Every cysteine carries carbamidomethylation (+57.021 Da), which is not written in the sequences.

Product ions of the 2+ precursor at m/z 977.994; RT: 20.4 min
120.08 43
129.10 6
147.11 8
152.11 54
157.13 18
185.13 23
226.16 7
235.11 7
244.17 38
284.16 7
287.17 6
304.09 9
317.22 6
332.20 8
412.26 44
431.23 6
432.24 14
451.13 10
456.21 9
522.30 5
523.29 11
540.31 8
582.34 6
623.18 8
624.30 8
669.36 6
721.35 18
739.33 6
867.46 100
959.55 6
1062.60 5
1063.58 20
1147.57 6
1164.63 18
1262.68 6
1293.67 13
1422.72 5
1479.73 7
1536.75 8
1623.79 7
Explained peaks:
y1: 147.11
y2: 244.17
y4: 412.26
y5: 540.31
y6: 669.36
y8: 867.46
y9: 1063.58
y10: 1164.63
y11: 1293.67
y12: 1422.72
y13: 1479.73
y14: 1536.75
y15: 1623.79
b2: 185.13
b3: 332.20
y1-H2O: 129.10
y2-H2O: 226.16
y5-NH3: 523.29
a2: 157.13
FS internal: 235.11
PTEQ internal: 456.21
PTEQPA internal: 624.30
imm. F: 120.08
Ranking: {"ALFSGGEETK[+68.0262]PTEQPAPK": "firm, 99%"}
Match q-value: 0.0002; Source protein: Ribonuclease E (rne, P21513); Position in protein: 580-597; Neutral mass: 1953.973 Da; Order taken from the database: A1-L2, P11-T12, P15-A16

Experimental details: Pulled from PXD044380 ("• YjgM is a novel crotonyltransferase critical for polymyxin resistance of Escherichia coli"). Origin (species): Escherichia coli. Sample conditions: material: whole-cell protein; genotype: wild type; extract: crotonyl-lysine peptide enrichment. Enzyme used for proteolysis: trypsin. Measured on Q Exactive (HCD).